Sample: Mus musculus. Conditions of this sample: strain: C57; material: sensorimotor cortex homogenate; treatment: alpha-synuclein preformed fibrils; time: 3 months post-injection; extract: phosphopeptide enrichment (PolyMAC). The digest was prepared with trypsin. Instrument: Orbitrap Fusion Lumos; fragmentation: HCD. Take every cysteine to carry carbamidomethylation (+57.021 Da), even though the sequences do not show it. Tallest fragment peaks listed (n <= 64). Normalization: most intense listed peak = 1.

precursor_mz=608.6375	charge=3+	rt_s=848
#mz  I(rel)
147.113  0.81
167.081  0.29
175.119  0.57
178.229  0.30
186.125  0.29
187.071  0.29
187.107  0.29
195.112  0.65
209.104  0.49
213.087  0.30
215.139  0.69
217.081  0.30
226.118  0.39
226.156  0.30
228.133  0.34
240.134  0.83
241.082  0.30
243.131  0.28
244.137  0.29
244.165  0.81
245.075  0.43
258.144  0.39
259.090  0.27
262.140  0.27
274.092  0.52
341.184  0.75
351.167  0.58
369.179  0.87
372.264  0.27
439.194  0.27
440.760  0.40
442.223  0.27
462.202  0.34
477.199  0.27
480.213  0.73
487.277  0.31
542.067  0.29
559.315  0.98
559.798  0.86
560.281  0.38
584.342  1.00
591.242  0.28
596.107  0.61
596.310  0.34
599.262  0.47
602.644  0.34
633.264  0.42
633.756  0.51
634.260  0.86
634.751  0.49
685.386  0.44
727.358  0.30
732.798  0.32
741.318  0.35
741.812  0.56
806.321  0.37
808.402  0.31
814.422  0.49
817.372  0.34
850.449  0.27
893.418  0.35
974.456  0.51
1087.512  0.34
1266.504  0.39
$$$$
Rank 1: HALKN(deam)GDICETPDKPK 95%
Chemical formula: C77H126N22O27S
Calculated monoisotopic mass: 1822.8883 Da
Mass error: +1.3 ppm
Share of listed intensity explained: 27%
Backbone bonds with an ion: 9 of 15
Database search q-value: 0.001
Precursor neutral mass: 1822.891 Da
Order not shown by the fragments: H1-A2, L3-D7, P12-D13
Ions assigned: 584.342 (y(5)+), 369.179 (b(7)++), 147.113 (y(1)+), 244.165 (y(2)+), 341.184 (PDK internal), 974.456 (y(8)+), 209.104 (b(2)+), 814.422 (y(7)+), 685.386 (y(6)+), 602.644 (parent-H2O+++), 808.402 (y(14)++), 226.156 (y(2)-H2O+), 372.264 (y(3)+), 850.449 (b(8)+)